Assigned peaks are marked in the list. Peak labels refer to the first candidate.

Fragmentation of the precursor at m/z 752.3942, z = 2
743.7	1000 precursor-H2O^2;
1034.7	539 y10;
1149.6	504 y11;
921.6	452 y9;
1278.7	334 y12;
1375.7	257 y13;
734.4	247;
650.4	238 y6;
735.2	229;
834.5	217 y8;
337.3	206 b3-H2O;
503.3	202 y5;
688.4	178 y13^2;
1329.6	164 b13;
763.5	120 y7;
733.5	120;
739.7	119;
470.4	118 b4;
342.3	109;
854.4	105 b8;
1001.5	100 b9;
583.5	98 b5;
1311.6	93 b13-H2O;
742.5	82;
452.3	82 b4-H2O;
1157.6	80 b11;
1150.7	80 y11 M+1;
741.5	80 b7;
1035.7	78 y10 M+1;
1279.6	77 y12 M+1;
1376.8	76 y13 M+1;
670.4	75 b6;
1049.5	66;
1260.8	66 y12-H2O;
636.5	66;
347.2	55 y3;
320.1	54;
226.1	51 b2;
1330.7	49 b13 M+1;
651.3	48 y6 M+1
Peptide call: KPEDLSALFGVGDR, almost certain
PTMs: none
Calculated mass: 1502.7729 Da
Precursor error: +0.6 ppm
Matched intensity: 84%
Bonds covered: 11 of 13
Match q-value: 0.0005
Organism: Saccharomyces cerevisiae
Measured neutral mass: 1502.774 Da

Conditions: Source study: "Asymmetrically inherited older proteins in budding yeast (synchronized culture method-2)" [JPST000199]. Organism: Saccharomyces cerevisiae. The study seeks yeast proteins whose older copies are preferentially retained by mother cells at division, which may contribute to replicative aging. Virgin G1 cells were grown through one synchronized cycle while newly synthesized proteins were labelled with stable-isotope amino acids; mother and daughter cells were then separated and their proteomes analysed in three datasets, each fractionated. Sample details: run type: fraction series; material: daughter cells; time: one synchronized cell cycle from virgin G1 cells; fraction: 4. Protein cleavage by trypsin. The spectra were recorded on LTQ Orbitrap. Fragment m/z values are accurate only to about 0.5.